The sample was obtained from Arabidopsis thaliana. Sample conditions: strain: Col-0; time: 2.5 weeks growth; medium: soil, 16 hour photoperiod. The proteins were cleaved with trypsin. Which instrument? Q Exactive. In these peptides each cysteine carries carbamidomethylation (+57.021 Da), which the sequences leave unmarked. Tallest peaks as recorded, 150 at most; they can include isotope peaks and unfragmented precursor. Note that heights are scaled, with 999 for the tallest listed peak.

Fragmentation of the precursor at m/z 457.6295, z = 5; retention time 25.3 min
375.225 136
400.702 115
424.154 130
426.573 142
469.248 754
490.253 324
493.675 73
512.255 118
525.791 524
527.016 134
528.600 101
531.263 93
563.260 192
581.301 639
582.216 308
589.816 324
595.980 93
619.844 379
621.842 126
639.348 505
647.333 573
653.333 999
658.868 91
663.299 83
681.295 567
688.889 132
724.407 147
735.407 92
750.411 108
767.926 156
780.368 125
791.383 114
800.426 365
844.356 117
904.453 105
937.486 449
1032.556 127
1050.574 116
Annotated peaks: 653.333 y18³⁺, 469.248 y8²⁺, 581.301 y10-NH3²⁺, 525.791 y9²⁺, 639.348 y11²⁺, 937.486 y8, 800.426 y7, 589.816 y10²⁺, 490.253 y4, 767.926 y14²⁺, 724.407 y13²⁺, 426.573 y11³⁺, 375.225 y3, 688.889 y12²⁺, 1032.556 y9-H2O, 1050.574 y9, 595.980 y16³⁺
Best candidate: YYGDNHSAVVQLHGRPDVEK (secure, 99%)
Modifications: none
Neutral mass: 2283.111 Da
Peptide ends: one end was not made by the enzyme